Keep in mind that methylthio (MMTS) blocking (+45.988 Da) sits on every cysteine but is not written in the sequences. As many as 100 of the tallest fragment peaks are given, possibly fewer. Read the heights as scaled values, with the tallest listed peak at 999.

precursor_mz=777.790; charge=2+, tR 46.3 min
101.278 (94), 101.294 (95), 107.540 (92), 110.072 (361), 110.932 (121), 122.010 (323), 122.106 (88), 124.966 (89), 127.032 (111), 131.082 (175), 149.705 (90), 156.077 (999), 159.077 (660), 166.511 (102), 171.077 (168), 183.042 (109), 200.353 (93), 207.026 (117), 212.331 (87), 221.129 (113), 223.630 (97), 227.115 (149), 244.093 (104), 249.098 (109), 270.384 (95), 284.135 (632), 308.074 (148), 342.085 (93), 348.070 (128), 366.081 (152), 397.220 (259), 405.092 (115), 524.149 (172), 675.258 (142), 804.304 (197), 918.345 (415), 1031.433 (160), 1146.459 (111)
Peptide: TGCTDINECEIGAH
P(correct): 99%
Alternatives: nothing close
Monoisotopic mass: 1553.5619 Da
From protein: Fibrillin-1 (Fbn1, Q61554)
Location: 1320-1333
Cleavage: one end was not made by the enzyme
Order not fixed by the main ion series: T1-G2, C9-E10
Fragment matches: y1 = 156.077; b2 = 159.077; y3 = 284.135; y8 = 918.345; Imm-H = 110.072; y4 = 397.220; y7 = 804.304; a2 = 131.082; b5 = 524.149; y9 = 1031.433; CTD internal = 366.081; y2 = 227.115; b3 = 308.074; y6 = 675.258; CTD-18 internal = 348.070; GC internal = 207.026; y10 = 1146.459; NE internal = 244.093

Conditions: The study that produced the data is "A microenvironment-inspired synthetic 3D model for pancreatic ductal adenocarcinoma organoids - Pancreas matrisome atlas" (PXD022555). The analysed material came from Mus musculus. Sample details: strain: C57BL/6; material: pancreas; health: normal; extract: extracellular matrix proteins. Proteolysis: trypsin. Data were collected on Q Exactive HF-X.